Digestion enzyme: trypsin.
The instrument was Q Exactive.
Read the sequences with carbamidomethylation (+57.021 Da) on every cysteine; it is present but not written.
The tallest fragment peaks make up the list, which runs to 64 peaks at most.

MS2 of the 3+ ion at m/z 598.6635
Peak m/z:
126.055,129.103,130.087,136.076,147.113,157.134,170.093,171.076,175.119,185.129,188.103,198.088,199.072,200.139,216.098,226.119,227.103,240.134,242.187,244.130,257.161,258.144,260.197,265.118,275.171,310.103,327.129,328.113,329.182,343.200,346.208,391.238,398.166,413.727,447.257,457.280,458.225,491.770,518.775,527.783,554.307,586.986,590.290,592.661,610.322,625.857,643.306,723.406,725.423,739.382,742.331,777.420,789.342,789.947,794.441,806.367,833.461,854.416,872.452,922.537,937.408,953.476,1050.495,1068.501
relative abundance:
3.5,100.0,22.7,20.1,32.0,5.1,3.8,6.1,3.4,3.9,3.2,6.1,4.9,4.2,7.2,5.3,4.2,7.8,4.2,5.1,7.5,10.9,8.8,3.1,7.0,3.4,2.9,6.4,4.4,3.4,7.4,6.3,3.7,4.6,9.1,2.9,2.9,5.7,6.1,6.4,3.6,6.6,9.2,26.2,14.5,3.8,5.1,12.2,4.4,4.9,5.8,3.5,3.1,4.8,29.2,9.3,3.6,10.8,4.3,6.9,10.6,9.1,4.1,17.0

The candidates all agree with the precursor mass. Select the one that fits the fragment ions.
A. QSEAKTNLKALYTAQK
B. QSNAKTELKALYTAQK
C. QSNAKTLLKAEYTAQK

(A)

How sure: almost certain, 99%
Fragment assignments: 129.103 y1-H2O; 130.087 y1-NH3; 136.076 Imm-Y; 147.113 y1; 157.134 int(AL-CO); 185.129 int(AL); 188.103 a2; 198.088 b2-H2O; 199.072 b2-NH3; 200.139 int(AK); 216.098 b2; 242.187 int(LK); 257.161 y2-H2O; 258.144 y2-NH3; 265.118 int(YT); 275.171 y2; 327.129 b3-H2O; 328.113 b3-NH3; 329.182 y3-NH3; 346.208 y3; 398.166 b4-H2O; 447.257 y4; 457.280 int(KTNL); 491.770 b9-H2O²⁺; 527.783 b10-NH3²⁺; 592.661 prec-H2O³⁺; 610.322 y5; 625.857 y11²⁺; 723.406 y6; 725.423 y13²⁺; 742.331 b7-NH3; 777.420 y7-NH3; 789.947 y14²⁺; 794.441 y7; 833.461 y15²⁺; 872.452 b8; 922.537 y8
Another precursor seems to contribute: KDVDNAYMIK (2+, m/z 598.80): 244.130 b2; 260.197 y2; 343.200 b3; 391.238 y3; 458.225 b4; 643.306 b6; 739.382 y6; 806.367 b7; 937.408 b8; 953.476 y8; 1050.495 b9; 1068.501 y9